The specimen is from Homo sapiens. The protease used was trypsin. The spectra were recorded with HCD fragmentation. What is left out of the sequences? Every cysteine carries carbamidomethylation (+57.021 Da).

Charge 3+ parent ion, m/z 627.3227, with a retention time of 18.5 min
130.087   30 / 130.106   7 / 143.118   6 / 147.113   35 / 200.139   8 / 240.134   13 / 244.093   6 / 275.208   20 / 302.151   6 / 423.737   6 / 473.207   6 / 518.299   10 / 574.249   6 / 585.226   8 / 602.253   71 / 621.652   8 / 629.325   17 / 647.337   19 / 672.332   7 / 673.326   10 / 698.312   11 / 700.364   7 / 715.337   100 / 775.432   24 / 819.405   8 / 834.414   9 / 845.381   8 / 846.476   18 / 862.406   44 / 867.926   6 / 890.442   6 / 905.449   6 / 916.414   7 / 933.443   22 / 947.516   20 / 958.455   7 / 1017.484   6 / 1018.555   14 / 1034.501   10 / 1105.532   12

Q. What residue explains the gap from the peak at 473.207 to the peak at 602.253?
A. Subtraction gives 129.046, which matches the residue mass of glutamate (E) (129.043).

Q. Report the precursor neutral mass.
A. Neutral mass = 3 × (m/z − 1.00728) = 1878.946 Da.

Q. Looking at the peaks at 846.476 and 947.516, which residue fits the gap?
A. Peak-to-peak difference 101.040; matches threonine (T), residue mass 101.048.

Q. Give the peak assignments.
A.
130.087: y1-NH3
147.113: y1
200.139: AK internal
244.093: EN internal
275.208: y2
423.737: y7²⁺
473.207: b4
518.299: y4
585.226: b5-NH3
602.253: b5
621.652: precursor-NH3³⁺
629.325: y5-H2O
647.337: y5
673.326: b12-NH3²⁺
698.312: b6-NH3
715.337: b6
775.432: y6
834.414: a7
845.381: b7-NH3
846.476: y7
862.406: b7
905.449: a8
916.414: b8-NH3
933.443: b8
947.516: y8
1018.555: y9
1034.501: b9
1105.532: b10

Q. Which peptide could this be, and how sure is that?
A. [Carbamyl]-ASRDEIFATAKENEKK
Estimated probability: 99%

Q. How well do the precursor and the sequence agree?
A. With a calculated m/z of 627.3218, the error comes to +1.4 ppm.